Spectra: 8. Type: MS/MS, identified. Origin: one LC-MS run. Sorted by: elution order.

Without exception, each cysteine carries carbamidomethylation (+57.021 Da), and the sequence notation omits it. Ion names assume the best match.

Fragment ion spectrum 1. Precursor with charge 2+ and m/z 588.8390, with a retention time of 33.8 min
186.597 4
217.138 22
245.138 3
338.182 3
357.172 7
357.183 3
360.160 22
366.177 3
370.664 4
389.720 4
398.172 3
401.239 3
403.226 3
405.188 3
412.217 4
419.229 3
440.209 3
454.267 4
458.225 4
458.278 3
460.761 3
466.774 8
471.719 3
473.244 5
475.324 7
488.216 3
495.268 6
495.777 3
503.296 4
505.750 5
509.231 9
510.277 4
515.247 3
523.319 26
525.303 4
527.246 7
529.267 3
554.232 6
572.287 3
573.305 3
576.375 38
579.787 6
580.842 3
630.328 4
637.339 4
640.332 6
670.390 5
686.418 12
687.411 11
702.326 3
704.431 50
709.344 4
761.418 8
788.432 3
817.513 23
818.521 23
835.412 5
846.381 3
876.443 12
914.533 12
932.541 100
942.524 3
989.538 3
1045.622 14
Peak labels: 932.541: y8, 704.431: y6, 576.375: y5, 523.319: y9++, 817.513: y7, 818.521: y7 M+1, 217.138: a2, 360.160: b3, 1045.622: y9, 914.533: y8-H2O, 686.418: y6-H2O, 687.411: y6-NH3, 466.774: y8++, 475.324: y4, 473.244: b4, 458.225: internal DIQT
Top hit: MIDIQTSLKK
Confidence: secure, 99%
Error: +4.3 ppm

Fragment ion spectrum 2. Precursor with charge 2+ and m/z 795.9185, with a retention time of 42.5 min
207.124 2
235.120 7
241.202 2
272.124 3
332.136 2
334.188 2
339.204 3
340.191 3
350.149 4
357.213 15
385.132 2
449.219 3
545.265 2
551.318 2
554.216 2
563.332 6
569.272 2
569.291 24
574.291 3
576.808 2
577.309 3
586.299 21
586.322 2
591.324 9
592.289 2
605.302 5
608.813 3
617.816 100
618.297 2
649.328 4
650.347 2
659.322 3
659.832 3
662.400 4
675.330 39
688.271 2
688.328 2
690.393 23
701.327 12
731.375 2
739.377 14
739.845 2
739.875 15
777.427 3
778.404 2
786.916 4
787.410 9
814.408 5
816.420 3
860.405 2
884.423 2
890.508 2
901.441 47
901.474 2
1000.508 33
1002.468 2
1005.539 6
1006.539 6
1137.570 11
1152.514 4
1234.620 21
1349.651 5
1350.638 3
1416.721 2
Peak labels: 617.816: y10++, 901.441: y7, 675.330: y11++, 1000.508: y8, 569.291: y9++, 690.393: b6, 586.299: y4, 1234.620: y10, 739.875: y12++ M+1, 357.213: b3, 739.377: y12++, 701.327: y5, 1137.570: y9, 787.410: prec-NH3++, 591.324: b5, 235.120: internal PH, 1006.539: b9 M+1, 563.332: a5, 1005.539: b9, 1349.651: y11, 814.408: y6, 662.400: a6, 786.916: prec-H2O++, 649.328: b11-H2O++, 350.149: internal DPH, 608.813: y10-H2O++, 339.204: b3-H2O, 777.427: b7, 340.191: b3-NH3, 569.272: y4-NH3, 576.808: b10++, 207.124: internal PH-CO, 890.508: b8, 334.188: internal PHV, 884.423: y7-NH3, 1416.721: b12
Top hit: IKDPHVSLDFYTR
Confidence: secure, 99%
Error: +1.4 ppm

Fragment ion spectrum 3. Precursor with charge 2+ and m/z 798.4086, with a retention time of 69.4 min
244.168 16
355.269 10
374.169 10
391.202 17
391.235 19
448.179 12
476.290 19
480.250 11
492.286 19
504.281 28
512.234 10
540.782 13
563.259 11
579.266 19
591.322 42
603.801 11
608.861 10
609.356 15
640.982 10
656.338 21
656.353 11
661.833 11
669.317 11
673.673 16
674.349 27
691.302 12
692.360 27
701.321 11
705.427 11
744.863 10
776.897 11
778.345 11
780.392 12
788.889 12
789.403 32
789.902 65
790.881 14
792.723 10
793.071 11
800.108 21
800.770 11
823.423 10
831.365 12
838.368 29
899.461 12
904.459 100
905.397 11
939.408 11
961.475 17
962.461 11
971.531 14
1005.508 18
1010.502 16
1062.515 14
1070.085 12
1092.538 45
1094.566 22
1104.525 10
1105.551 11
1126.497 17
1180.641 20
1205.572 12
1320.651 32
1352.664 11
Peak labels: 904.459: y7, 789.902: prec-NH3++, 1092.538: y9, 591.322: b5, 1320.651: y11, 789.403: b7, 504.281: b4, 674.349: b6-H2O, 692.360: b6, 492.286: y4, 476.290: a4, 391.235: y3, 1005.508: y8, 391.202: b3, 244.168: y2, 1205.572: b10, 1352.664: b11, 374.169: b3-NH3, 1104.525: b9
Top hit: KFDLSTPWETFPK
Confidence: secure, 99%
Error: -0.3 ppm

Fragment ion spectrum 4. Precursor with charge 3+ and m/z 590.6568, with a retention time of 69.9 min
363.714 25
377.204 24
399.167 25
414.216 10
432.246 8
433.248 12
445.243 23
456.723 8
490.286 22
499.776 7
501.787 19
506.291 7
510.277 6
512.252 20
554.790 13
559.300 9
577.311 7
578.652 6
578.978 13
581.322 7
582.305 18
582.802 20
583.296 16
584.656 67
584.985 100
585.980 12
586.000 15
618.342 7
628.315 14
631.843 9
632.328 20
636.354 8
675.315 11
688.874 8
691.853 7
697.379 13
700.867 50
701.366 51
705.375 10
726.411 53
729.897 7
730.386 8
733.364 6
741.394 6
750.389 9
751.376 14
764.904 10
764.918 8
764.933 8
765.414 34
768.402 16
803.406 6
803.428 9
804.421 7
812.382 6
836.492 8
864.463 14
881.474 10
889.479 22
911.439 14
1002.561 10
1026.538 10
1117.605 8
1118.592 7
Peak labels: 584.985: prec-NH3+++, 584.656: prec-H2O+++, 726.411: y6, 701.366: y11++ M+1, 700.867: y11++, 399.167: internal PWD, 363.714: y6++, 377.204: y3, 445.243: y7++, 889.479: y7, 490.286: y4, 512.252: internal PWDL, 632.328: b10-NH3++, 582.802: b9-NH3++, 501.787: y8++, 582.305: b9-H2O++, 768.402: b6, 864.463: b7-NH3, 751.376: b6-NH3, 697.379: b11++, 675.315: internal PWDLY, 414.216: internal LYH, 1026.538: b8-H2O, 1002.561: y8, 881.474: b7, 803.428: b13-H2O++, 750.389: b6-H2O, 631.843: b10-H2O++, 559.300: y9++, 432.246: b7-H2O++, 764.918: y12++, 688.874: b11-NH3++, 636.354: b5-NH3, 1117.605: y9, 691.853: y11-H2O++, 510.277: y12+++
Top hit: QLKPWDLYHVLTEK
Confidence: secure, 99%
Error: -1.5 ppm

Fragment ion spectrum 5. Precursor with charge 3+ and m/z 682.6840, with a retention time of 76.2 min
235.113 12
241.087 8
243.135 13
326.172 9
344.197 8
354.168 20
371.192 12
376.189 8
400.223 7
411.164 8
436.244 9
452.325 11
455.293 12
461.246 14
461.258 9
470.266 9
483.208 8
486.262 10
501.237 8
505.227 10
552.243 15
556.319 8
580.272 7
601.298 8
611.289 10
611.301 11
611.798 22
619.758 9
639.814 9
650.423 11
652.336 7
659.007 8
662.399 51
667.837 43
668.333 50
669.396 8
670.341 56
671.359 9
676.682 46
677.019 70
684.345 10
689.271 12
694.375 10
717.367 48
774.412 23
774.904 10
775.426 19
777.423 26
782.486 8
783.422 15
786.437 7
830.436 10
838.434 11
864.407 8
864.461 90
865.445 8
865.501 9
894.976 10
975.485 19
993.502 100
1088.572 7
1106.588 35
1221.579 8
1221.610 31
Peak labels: 677.019: prec-NH3+++, 670.341: y6, 717.367: y13++, 676.682: prec-H2O+++, 667.837: y12++, 354.168: b3-NH3, 783.422: y7, 371.192: b3, 838.434: y15++, 694.375: b6-H2O, 611.289: y11++, 894.976: y16++, 436.244: y4, 483.208: b4-NH3, 1221.579: y11, 652.336: y6-H2O
Top hit: QELEIVLGDEHISFTTSK
Confidence: probable, 90%
Error: -0.7 ppm

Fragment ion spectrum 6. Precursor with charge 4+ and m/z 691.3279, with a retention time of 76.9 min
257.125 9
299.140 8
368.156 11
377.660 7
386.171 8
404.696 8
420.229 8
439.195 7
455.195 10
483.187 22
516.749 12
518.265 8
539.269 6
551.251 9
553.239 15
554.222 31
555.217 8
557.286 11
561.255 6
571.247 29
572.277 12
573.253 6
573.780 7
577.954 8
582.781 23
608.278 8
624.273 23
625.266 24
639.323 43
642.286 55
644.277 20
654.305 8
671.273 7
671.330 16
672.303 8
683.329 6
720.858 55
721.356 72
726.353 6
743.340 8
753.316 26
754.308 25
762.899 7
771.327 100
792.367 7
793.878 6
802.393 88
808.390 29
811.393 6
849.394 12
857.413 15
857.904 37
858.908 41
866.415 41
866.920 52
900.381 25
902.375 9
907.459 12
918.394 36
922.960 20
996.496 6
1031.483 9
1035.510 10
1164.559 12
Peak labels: 771.327: b7, 802.393: y12++, 721.356: y11++ M+1, 720.858: y11++, 642.286: b6, 866.920: y13++ M+1, 639.323: y10++, 866.415: y13++, 857.904: y13-NH3++, 918.394: b8, 554.222: b5-NH3, 808.390: y6, 571.247: b5, 753.316: b7-H2O, 754.308: b7-NH3, 900.381: b8-H2O, 625.266: b6-NH3, 582.781: y9++, 624.273: b6-H2O, 483.187: b4-NH3, 922.960: y14++, 671.330: y5, 857.413: y13-H2O++, 553.239: b5-H2O, 1164.559: y9, 907.459: y7, 368.156: b3-NH3, 557.286: y4, 455.195: internal QYY, 1035.510: y8, 257.125: b2, 1031.483: b9, 654.305: y5-NH3, 577.954: y13+++, 404.696: y6++, 518.265: y8++, 420.229: y3, 573.780: y9-H2O++, 793.878: y12-NH3++, 996.496: y15++
Top hit: QQQDAAEFLQYYIEQVHNHCLK
Confidence: secure, 99%
Error: -3.4 ppm

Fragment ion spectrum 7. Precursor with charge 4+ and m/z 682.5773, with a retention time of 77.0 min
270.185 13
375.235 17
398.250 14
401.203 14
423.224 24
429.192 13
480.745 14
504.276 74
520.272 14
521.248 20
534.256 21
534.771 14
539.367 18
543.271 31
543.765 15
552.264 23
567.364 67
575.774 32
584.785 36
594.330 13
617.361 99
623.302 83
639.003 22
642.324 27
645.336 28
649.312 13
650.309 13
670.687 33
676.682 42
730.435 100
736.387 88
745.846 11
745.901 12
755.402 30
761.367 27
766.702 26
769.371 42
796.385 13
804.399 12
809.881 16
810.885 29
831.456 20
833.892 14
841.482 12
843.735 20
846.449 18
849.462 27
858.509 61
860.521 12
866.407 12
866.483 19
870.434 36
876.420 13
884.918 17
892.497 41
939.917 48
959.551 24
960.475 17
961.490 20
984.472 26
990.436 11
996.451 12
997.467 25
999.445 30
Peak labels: 730.435: b6, 567.364: b5, 939.917: b15++, 769.371: y12++, 999.445: y16++, 849.462: y7, 423.224: b7++, 539.367: a5, 960.475: b8, 809.881: b13++, 480.745: b8++, 833.892: y13++, 429.192: internal YHQ, 866.407: b14-H2O++, 745.846: b12++, 990.436: y16-H2O++
Top hit: TVRPIYDDTEYHQMEVLAEDFR
Confidence: probable, 90%
Error: +5.7 ppm
Likely interfering peptide: RLQDELDNTTQLLESIR (3+), giving 375.235: y3, 398.250: b3, 617.361: y5, 642.324: b5, 858.509: y7, 870.434: b7, 959.551: y8

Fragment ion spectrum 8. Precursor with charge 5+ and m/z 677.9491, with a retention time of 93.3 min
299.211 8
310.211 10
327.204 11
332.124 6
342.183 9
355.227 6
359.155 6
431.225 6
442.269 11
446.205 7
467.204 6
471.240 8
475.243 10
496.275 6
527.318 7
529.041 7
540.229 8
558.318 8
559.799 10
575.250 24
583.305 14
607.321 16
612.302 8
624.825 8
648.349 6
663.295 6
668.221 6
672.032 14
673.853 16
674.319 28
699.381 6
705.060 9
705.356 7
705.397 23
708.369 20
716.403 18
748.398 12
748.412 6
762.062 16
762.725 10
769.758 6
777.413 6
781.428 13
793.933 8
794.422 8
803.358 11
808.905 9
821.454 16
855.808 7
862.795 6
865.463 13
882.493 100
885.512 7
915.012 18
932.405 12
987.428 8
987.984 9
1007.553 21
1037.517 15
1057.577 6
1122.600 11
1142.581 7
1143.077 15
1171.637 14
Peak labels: 882.493: y7, 674.319: b6, 575.250: b5, 705.397: y18+++ M+1, 1007.553: y17++, 672.032: y17+++, 865.463: y7-NH3, 932.405: b8, 803.358: b7, 705.060: y18+++, 558.318: y4, 793.933: y13++, 705.356: internal PDEIHI, 446.205: b4
Top hit: CTIAEVEEIVEVGELKPDEIHIPNIFVHR
Confidence: probable, 90%
Error: -8.7 ppm

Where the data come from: The analysed material came from Adineta vaga. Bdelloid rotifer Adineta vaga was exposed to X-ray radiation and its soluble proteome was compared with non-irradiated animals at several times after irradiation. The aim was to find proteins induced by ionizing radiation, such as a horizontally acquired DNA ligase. Sample conditions: material: whole animal soluble protein extract. Protein digestion was performed with trypsin. Note that the instrument was timsTOF Pro.